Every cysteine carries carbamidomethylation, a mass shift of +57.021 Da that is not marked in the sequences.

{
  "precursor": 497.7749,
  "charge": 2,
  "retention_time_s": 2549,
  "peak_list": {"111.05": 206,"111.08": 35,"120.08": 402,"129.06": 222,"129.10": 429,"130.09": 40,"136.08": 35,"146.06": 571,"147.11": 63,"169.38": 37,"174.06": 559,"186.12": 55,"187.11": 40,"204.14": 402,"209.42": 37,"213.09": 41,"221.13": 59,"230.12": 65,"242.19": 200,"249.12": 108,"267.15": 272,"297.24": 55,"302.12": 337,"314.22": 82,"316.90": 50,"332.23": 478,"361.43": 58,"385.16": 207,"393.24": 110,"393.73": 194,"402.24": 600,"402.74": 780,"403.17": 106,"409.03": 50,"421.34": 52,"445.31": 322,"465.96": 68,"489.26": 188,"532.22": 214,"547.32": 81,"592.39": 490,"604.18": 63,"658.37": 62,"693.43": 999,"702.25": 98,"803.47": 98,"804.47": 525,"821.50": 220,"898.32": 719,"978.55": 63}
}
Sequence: [+42.0106]-MQTFLKGK (prob. 99%)
Modifications: acetylation on the N-terminus
Mass error: +3.5 ppm
Share of listed intensity explained: 76%
Cleavages seen: 7 of 7
Protein match: Inositol-tetrakisphosphate 1-kinase (ITPK1, Q13572)
Organism: Homo sapiens
Observed mass: 993.535 Da
Residues whose order the peaks leave open: none
Peak assignments: [(147.11, "y1"), (204.14, "y2"), (332.23, "y3"), (445.31, "y4"), (592.39, "y5"), (693.43, "y6"), (821.50, "y7"), (174.06, "b1"), (302.12, "b2"), (403.17, "b3"), (129.10, "y1-H2O"), (130.09, "y1-NH3"), (186.12, "y2-H2O"), (187.11, "y2-NH3"), (314.22, "y3-H2O"), (804.47, "y7-NH3"), (402.24, "y7-H2O(2+)"), (402.74, "y7-NH3(2+)"), (385.16, "b3-H2O"), (532.22, "b4-H2O"), (146.06, "a1"), (489.26, "precursor-NH3(2+)"), (221.13, "int(TF-CO)"), (230.12, "int(QT)"), (242.19, "int(LK)"), (249.12, "int(TF)"), (120.08, "immonium F")]

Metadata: The sample derives from Homo sapiens. Digest: trypsin. Fragment ions were generated by HCD.